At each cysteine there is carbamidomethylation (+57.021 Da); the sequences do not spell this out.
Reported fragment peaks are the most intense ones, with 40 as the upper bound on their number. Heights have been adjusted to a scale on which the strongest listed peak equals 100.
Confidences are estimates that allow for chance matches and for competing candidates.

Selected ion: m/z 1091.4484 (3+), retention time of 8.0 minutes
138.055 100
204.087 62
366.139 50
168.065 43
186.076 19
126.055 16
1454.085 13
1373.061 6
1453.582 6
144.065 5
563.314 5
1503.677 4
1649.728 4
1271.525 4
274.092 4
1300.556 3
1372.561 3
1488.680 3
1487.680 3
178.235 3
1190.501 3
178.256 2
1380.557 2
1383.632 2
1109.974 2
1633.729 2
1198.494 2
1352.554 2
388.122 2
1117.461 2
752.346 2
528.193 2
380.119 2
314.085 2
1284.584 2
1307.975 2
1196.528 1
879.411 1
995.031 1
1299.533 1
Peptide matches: not identified
Measured neutral mass: 3271.323 Da

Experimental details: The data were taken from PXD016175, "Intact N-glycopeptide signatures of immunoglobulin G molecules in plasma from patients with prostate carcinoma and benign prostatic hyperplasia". Taxon: Homo sapiens. Recorded for this sample: material: blood plasma, purified IgG; clinical group: benign prostatic hyperplasia; extract: HILIC N-glycopeptide enrichment. Protease for the digest: trypsin. Instrument: Orbitrap Fusion Lumos (fragmentation by HCD).